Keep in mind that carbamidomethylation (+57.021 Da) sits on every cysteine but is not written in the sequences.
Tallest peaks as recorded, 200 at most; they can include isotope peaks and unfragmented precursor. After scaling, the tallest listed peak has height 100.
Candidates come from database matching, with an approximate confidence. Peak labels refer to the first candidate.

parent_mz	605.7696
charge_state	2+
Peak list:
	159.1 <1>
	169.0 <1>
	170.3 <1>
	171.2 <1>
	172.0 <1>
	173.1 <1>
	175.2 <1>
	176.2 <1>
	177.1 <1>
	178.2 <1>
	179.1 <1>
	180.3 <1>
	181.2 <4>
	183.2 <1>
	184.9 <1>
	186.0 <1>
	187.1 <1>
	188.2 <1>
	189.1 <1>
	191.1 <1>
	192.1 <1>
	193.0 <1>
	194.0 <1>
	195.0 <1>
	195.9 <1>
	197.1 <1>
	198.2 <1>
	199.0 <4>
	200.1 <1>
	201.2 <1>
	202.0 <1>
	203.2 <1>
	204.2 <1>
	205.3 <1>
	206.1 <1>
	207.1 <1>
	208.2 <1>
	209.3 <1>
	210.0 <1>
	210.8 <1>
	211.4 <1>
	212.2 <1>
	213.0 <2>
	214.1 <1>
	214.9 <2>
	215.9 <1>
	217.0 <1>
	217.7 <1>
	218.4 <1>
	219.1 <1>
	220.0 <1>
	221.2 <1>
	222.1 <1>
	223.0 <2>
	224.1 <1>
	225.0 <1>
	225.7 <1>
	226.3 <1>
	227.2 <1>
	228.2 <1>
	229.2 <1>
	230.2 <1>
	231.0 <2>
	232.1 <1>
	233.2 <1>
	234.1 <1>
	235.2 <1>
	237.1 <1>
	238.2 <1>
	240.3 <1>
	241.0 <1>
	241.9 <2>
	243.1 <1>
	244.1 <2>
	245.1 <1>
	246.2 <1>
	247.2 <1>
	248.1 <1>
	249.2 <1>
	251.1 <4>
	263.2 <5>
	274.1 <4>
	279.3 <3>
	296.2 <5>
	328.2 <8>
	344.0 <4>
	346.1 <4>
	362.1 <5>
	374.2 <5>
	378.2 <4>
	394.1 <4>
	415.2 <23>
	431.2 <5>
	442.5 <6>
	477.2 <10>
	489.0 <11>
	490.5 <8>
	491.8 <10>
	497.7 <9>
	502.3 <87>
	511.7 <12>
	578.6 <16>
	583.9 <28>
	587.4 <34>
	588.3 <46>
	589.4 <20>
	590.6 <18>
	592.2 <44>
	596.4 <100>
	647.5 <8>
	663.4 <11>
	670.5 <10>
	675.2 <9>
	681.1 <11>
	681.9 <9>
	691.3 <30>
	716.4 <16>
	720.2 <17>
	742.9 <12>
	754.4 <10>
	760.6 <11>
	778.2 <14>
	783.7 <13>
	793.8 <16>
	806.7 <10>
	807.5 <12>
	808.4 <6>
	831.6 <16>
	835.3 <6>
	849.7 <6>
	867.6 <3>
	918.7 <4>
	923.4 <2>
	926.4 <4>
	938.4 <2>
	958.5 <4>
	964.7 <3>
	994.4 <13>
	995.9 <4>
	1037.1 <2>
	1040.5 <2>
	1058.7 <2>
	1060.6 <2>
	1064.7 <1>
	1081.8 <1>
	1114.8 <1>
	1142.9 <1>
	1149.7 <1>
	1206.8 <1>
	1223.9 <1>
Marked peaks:
181.2,y1
199.0,b2-18
328.2,y2
362.1,b3-18
415.2,y3
477.2,b4-18
497.7,y8(2+)
502.3,y4
592.2,b5-18
596.4,precursor-18(2+)
691.3,b6-18
716.4,y6
778.2,b7-18
831.6,y7
994.4,y8
Likeliest peptide: ESYDDVSSFR(+6)
Confidence in the match: 0.99
Mods: a heavy SILAC label on R10
Calculated monoisotopic mass: 1209.5245 Da
Explained intensity: 42%
Bonds covered: 7 of 9
From protein: Probable rRNA-processing protein EBP2 (EBNA1BP2, Q99848)
Residues the ladder does not order: E1-S2, D5-V6

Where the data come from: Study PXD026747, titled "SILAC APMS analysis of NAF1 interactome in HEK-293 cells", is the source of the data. This sample is of Homo sapiens origin. Peptides were generated by digestion with trypsin. The instrument used was LTQ Orbitrap Elite. Fragments were measured at unit resolution, so match them within 0.5 m/z.